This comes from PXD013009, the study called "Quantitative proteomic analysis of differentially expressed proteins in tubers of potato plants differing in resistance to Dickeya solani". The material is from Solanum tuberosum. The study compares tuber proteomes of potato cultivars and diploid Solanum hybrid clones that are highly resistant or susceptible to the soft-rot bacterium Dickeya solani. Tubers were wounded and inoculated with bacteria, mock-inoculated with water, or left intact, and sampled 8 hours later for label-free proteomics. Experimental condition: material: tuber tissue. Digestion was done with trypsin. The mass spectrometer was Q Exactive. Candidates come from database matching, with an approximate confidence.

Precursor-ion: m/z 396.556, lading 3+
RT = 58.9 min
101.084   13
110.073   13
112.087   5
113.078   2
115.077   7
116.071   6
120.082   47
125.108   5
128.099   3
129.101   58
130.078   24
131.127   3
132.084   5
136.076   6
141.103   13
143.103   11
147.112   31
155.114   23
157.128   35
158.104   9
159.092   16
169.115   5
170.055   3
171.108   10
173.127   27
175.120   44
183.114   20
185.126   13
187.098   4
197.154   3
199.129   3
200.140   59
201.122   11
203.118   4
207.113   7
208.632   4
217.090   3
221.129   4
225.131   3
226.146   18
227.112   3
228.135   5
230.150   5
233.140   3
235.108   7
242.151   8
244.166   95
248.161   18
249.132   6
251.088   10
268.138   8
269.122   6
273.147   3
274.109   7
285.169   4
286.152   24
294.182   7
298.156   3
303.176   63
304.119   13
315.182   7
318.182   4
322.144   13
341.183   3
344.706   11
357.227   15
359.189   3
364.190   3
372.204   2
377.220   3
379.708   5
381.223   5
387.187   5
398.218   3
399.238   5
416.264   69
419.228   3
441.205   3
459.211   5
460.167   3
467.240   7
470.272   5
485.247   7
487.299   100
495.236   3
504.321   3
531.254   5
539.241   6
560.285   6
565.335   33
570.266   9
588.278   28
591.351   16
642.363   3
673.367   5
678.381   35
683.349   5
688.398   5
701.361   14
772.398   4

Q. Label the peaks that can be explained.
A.
  175.120 y1 +R
  303.176 y2 +Q
  416.264 y3 +L
  208.632 y3(2+)
  487.299 y4 +A
  315.182 b2 +KW
  531.254 b4 +TD
  588.278 b5 +G
  701.361 b6 +L
  772.398 b7 +A
  285.169 y2-18
  286.152 y2-17
  399.238 y3-17
  470.272 y4-17
  298.156 b2-17
  398.218 b3-18
  570.266 b5-18
  683.349 b6-18
  560.285 a5
  673.367 a6
  242.151 internal GLA
  387.187 internal TDGL
  112.087 immonium R-17
  159.092 immonium W

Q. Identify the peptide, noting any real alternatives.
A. KWTDGLALQR
Match confidence: almost certain

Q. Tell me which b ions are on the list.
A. b2, b4, b5, b6 and b7.

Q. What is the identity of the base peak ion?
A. The ion y4 accounts for m/z 487.299: the last 4 residues (ALQR), charge 1+.